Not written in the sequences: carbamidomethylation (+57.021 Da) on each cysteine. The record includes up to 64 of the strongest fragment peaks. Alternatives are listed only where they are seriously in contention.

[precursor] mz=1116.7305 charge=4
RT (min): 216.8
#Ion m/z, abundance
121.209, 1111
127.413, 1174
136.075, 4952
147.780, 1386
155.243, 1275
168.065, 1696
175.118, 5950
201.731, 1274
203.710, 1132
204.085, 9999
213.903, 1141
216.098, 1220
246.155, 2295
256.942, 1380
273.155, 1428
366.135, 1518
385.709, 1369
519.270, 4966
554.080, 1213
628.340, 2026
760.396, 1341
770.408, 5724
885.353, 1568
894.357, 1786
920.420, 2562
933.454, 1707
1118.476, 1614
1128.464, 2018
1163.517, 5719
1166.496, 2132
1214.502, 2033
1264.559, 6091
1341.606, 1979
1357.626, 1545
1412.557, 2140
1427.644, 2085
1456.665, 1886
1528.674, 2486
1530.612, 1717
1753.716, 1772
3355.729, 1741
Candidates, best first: {"MPICEHMVESPTCSQMSNLVCGTDGLTYTNECQLCLAR picked at isotope +1": "65%", "MPICEHMVESPTCSQMSN(deam)LVCGTDGLTYTNECQLCLAR": "20%"}
A deamidated peptide is hard to tell from a heavier isotope of the unmodified one.
Source protein: Serine protease inhibitor Kazal-type 4 (SPINK4, O60575)
Taxon: Homo sapiens
Observed mass: 4462.893 Da (M+1 peak)
Interpreted peaks (top candidate): 1264.559 (y_10), 175.118 (y_1), 1163.517 (y_9), 519.270 (y_4), 136.075 (imm Y), 1528.674 (y_12), 246.155 (y_2), 1166.496 (b_20^2+), 1427.644 (y_11), 1214.502 (b_10), 894.357 (b_15^2+), 885.353 (b_15-H2O^2+), 760.396 (y_6), 216.098 (int. SQ)

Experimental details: Sample from Homo sapiens. Sample details: fraction: 08. Protein cleavage by trypsin. Fragmentation by HCD.